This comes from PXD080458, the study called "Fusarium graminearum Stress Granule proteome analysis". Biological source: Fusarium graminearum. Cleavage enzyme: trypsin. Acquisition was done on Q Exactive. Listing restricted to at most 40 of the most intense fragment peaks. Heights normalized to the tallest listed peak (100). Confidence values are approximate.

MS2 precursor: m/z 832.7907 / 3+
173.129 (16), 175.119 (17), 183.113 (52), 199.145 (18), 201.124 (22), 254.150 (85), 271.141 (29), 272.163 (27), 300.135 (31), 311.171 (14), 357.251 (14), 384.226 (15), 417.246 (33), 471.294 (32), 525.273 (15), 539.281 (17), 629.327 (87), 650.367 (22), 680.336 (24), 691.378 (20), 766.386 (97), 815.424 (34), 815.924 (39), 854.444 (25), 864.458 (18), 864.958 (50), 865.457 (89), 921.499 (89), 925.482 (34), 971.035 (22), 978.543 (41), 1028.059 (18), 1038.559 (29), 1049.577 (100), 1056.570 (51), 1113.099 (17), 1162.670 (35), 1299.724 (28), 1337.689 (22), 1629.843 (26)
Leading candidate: LSALGNVIVTNDHIALVHPDLER, confident
PTMs: none
Error: +0.3 ppm
Matched intensity: 80%
Bonds covered: 17 of 22
Protein: Eukaryotic translation initiation factor 6 (TIF6, A0A2H3HAV9)
Protein positions: 101-123
Protein's organism: Gibberella zeae
Residues whose order the peaks leave open: L1-S2, T10-D12, P19-D20, L21-E22
Peak annotations:
175.119	y1
417.246	y3
629.327	y5
766.386	y6
865.457	y7
978.543	y8
1049.577	y9
1162.670	y10
1299.724	y11
650.367	y11 2+
1629.843	y14
815.424	y14 2+
864.958	y15 2+
921.499	y16 2+
971.035	y17 2+
1028.059	y18 2+
1056.570	y19 2+
1113.099	y20 2+
201.124	b2
272.163	b3
183.113	b2-H2O
254.150	b3-H2O
539.281	b6-NH3
173.129	a2
271.141	internal GNV
384.226	internal LGNV
815.924	y14 2+ isotope